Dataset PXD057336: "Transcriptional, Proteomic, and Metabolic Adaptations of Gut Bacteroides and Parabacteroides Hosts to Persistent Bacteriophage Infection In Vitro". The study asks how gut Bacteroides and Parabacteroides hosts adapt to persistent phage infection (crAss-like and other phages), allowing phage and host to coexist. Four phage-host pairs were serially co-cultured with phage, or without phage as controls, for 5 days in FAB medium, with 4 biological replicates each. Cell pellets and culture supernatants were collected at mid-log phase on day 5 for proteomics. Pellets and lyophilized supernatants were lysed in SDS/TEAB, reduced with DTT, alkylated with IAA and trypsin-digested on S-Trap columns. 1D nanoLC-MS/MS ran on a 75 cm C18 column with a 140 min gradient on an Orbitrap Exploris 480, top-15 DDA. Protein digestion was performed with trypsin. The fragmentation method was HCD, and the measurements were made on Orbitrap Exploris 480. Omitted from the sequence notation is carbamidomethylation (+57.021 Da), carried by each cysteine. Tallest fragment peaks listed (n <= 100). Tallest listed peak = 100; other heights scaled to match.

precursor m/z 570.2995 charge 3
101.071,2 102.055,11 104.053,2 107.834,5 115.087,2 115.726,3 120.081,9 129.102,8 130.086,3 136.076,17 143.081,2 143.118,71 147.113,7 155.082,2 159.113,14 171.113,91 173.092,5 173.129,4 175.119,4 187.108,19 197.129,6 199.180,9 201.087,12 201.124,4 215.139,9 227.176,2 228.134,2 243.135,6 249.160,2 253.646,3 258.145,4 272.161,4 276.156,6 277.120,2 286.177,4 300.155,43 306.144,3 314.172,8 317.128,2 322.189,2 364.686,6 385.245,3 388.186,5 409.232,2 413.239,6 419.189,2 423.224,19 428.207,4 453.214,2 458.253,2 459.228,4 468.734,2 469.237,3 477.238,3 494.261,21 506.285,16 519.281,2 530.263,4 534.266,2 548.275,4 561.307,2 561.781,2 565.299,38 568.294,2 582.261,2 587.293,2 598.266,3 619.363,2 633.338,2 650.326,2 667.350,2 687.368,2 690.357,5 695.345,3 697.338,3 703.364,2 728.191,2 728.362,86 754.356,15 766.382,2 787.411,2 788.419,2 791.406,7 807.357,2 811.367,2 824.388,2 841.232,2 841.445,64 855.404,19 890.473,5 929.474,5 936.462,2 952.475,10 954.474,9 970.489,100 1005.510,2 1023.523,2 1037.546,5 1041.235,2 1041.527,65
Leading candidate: LLNAMEPGTYLPPHR
How sure: 90%
Close rivals: n/a
Precursor error: +0.0 ppm; Share of listed intensity explained: 7%; Cleavages seen: 6 of 14; Protein: Cupin fold metalloprotein, WbuC family (DWX27_06645, A0AAQ0LNT9); Taxon: Bacteroides intestinalis; Precursor neutral mass: 1707.877 Da
Marked peaks: {"102.055": "imm. E", "104.053": "imm. M", "136.076": "imm. Y", "175.119": "y1", "199.180": "a2", "227.176": "b2", "253.646": "y4^2", "409.232": "y3", "506.285": "y4", "519.281": "y9^2", "619.363": "y5", "1037.546": "y9"}
Looks chimeric with: VAELYAAFEK, charge 2, m/z 570.80; its peaks: y1 147.113, b2 171.113, y2 276.156, b3 300.155, b4 413.239, y3 423.224, y4 494.261, y5 565.299, y6 728.362, y7 841.445, y8 970.489, y9 1041.527